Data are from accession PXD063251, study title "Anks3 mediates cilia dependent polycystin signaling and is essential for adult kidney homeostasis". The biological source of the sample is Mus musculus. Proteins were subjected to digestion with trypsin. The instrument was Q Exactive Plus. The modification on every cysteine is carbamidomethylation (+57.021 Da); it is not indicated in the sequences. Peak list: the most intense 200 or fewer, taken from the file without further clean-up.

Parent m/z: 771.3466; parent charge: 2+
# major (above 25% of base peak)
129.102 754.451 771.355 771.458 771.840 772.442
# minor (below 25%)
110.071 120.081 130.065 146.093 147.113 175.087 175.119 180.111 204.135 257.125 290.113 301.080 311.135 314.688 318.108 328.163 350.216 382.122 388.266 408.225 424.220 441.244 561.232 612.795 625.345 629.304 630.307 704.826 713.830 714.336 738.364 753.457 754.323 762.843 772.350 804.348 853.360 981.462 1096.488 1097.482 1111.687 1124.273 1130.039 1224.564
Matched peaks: y1 +K at 147.113; y2 +G at 204.135; y4 +GF at 408.225; y8 at 853.360; y9 +K at 981.462; y10 +D at 1096.488; y11 +K at 1224.564; y11^2 at 612.795; y12^2 +W[Oxidation] at 713.830; b2 +DW[Oxidation] at 318.108; b4 +KD at 561.232; b6 +KD at 804.348; y1-H2O at 129.102; y12-H2O^2 at 704.826; a2 at 290.113; parent-NH3^2 at 762.843; imm(F) at 120.081; y12^2+i at 714.336; y10+i at 1097.482
Best match: DW[Oxidation]KDKDQSDGFGK (strong, 90%)
Modified residues: oxidation on W2
Precursor mass error: -0.5 ppm
Order taken from the database: Q7-D9, G10-F11